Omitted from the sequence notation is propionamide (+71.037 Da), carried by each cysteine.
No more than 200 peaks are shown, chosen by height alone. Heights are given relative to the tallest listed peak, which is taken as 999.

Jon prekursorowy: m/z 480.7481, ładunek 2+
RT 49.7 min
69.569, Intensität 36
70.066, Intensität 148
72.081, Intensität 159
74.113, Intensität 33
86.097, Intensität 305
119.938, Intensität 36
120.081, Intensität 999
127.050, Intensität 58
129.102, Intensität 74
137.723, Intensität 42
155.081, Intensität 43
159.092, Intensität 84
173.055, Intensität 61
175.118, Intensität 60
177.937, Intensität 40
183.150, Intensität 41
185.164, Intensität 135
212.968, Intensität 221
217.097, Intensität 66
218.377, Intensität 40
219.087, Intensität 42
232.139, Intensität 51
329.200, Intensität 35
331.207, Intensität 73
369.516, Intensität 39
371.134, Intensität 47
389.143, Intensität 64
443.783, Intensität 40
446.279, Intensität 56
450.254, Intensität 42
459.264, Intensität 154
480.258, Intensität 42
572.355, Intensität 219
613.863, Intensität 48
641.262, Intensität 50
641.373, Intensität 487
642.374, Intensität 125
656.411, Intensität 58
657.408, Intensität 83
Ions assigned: 175.118 is y1 +R | 232.139 is y2 +G | 331.207 is y3 +V | 459.264 is y4 +Q | 389.143 is b4 | 371.134 is b4-H2O | 72.081 is immonium V | 86.097 is immonium L/I
Top hit: EMAGLQVGR
Chance of being right: 0.85
Not ruled out: something unlisted [0.15]
Formula: C39H69N13O13S | Calculated mass: 959.4859 Da | Matched intensity: 21% | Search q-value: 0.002 | Neutral mass: 959.482 Da | Peptide ends: one end was not made by the enzyme | Order taken from the database: E1-G4

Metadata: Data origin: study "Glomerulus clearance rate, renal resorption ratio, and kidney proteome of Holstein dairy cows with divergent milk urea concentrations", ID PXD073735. Species: Bos taurus. Experimental condition: strain: German Holstein; material: kidney cortex and medulla; medium: total mixed ration, 15% crude protein. enzyme=trypsin. What were the spectra measured on? Q Exactive HF.